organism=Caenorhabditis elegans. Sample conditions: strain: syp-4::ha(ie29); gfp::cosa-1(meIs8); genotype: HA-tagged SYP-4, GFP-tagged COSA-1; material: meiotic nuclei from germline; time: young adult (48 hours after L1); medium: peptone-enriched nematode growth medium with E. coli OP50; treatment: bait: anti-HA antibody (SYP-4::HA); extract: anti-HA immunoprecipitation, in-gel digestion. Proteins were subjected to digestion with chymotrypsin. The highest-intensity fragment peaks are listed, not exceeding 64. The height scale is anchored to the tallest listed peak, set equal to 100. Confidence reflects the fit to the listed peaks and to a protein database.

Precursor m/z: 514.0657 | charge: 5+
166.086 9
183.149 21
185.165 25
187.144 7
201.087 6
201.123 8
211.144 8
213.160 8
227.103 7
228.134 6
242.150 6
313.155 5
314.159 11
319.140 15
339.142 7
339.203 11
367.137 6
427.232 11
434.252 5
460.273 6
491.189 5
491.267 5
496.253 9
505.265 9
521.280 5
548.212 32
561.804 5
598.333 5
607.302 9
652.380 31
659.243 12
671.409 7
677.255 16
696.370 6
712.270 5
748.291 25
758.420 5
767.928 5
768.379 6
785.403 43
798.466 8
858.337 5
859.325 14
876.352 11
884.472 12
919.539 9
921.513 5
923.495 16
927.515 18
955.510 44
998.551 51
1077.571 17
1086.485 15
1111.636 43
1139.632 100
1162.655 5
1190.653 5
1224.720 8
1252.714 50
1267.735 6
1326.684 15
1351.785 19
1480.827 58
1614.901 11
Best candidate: KRRDNDVAAIIVEPIQAEGGDHY
Confidence in the match: 99%
Mods: none
Theoretical neutral mass: 2565.2936 Da
Backbone bonds with an ion: 13 of 22
Protein match: Probable 4-aminobutyrate aminotransferase, mitochondrial (gta-1, Q21217)
Organism: Caenorhabditis elegans
Observed mass: 2565.292 Da
What each peak is: b10 at 1139.63; b13 at 1480.83; b11 at 1252.71; b8 at 955.51; b6 at 785.40; a10 at 1111.64; y5 at 548.21; int(IV-CO) at 185.17; y7 at 748.29; int(PI-CO) at 183.15; b12 at 1351.79; a8 at 927.52; y6 at 677.26; y10 at 1086.49; y2 at 319.14; y8-NH3 at 859.33; y6-H2O at 659.24; b7 at 884.47; int(PIQ) at 339.20; y8 at 876.35; b9-NH3++ at 505.27; int(IV) at 213.16; int(PI) at 211.14; a11 at 1224.72; int(EP) at 227.10; int(GGDH) at 367.14; int(IQ) at 242.15; b6-NH3 at 768.38; int(AE) at 201.09; b10-NH3++ at 561.80; y4 at 491.19; y8-H2O at 858.34